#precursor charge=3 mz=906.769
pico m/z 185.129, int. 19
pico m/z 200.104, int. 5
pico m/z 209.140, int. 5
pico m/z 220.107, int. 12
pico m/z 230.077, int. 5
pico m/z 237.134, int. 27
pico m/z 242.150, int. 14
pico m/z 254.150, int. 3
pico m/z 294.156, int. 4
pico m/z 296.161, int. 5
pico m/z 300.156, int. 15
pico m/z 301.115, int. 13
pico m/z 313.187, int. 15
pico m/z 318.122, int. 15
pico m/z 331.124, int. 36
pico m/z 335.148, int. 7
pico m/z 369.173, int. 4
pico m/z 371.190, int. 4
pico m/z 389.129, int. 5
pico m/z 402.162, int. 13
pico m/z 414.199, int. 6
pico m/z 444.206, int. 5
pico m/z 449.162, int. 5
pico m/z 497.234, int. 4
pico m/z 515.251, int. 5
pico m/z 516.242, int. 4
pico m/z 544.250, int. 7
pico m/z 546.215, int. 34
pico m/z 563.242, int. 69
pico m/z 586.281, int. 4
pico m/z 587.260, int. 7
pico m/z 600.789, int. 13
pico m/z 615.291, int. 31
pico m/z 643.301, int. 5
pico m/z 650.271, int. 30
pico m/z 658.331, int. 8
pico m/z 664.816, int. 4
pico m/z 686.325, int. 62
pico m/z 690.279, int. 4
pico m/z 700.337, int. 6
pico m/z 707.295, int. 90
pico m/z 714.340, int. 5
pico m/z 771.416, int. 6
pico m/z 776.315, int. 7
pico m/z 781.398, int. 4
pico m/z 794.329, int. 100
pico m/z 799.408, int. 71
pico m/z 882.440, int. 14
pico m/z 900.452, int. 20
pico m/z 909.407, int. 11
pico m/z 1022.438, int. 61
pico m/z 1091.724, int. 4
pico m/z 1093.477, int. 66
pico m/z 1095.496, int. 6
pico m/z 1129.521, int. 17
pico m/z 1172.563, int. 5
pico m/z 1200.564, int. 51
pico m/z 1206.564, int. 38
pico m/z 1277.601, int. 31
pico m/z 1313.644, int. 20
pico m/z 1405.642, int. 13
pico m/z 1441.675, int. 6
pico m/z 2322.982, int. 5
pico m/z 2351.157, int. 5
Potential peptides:
1. VHGSYAAITGGDALQALADLSGSPMC[+57.0215]R: 0.99
Elemental formula: C114H184N34O39S2 | Monoisotopic mass: 2717.2901 Da | Order taken from the database: V1-H2, S4-Y5, G10-D12, D19-L20, P24-M25, C26-R27
What each peak is: y7 794.33, y6 707.30, b8 799.41, y4 563.24, y10 1093.48, b7 686.33, y9 1022.44, b13 1200.56, y11 1206.56, int(TGGD) 331.12, y4-NH3 546.22, y12 1277.60, b6 615.29, y5 650.27, b2 237.13, b14 1313.64, b9 900.45, int(AI) 185.13, b12 1129.52, y2-NH3 318.12, int(ALQ) 313.19, int(DAL) 300.16, b9-H2O 882.44, int(LQ) 242.15, int(GGDA) 301.12, b13++ 600.79, y13 1405.64, a7 658.33, b5 544.25, y2 335.15, y7-H2O 776.32, a8 771.42, y3-NH3 449.16, int(GGD) 230.08, int(PMC[+57.0215]) 389.13, a2 209.14, int(QA) 200.10, a13 1172.56, b3 294.16, b8-H2O 781.40, y6-NH3 690.28, int(ALAD) 371.19

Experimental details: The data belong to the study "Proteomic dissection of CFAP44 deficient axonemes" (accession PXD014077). The biological material was derived from Leishmania mexicana MHOM/GT/2001/U1103. Peptides were generated by digestion with trypsin. Fragmentation by HCD; spectra measured on Q Exactive.